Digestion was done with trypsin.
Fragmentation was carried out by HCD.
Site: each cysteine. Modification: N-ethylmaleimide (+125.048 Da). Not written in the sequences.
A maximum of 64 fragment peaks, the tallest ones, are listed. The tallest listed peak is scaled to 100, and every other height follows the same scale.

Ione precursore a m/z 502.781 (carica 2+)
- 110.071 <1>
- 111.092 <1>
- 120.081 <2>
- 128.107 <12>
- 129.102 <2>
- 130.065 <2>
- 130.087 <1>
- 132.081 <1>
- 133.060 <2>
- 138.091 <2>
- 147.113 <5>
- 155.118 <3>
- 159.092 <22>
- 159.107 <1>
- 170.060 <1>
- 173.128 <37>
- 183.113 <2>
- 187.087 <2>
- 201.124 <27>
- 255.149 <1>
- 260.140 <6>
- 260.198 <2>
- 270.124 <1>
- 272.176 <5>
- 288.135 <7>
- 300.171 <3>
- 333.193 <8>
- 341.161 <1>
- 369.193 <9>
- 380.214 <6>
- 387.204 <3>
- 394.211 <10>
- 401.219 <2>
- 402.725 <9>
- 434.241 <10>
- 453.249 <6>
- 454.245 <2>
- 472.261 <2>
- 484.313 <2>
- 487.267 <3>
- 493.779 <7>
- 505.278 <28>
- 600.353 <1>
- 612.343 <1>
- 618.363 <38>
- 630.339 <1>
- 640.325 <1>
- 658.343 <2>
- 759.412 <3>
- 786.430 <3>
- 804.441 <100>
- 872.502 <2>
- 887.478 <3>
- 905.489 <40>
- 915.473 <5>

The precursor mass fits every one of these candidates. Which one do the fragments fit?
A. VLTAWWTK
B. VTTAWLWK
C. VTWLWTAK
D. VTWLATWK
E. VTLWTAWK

The peptide is VTWLATWK (D). Matches (b and y ions) = 4 for A, 7 for B, 9 for C, 11 for D and 8 for E.

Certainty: high, 99%
Annotated peaks:
129.102 → y(1)-H2O
130.087 → y(1)-NH3
147.113 → y(1)
159.092 → imm W
173.128 → a(2)
183.113 → b(2)-H2O
201.124 → b(2)
260.140 → TW-CO internal
270.124 → TW-H2O internal
272.176 → WL-CO internal
288.135 → TW internal
300.171 → WL internal
333.193 → y(2)
369.193 → b(3)-H2O
387.204 → b(3)
394.211 → y(6)-NH3²⁺
401.219 → TWL internal
402.725 → y(6)²⁺
434.241 → y(3)
453.249 → y(7)²⁺
487.267 → y(4)-H2O
493.779 → precursor-H2O²⁺
505.278 → y(4)
600.353 → y(5)-H2O
618.363 → y(5)
786.430 → y(6)-H2O
804.441 → y(6)
887.478 → y(7)-H2O
905.489 → y(7)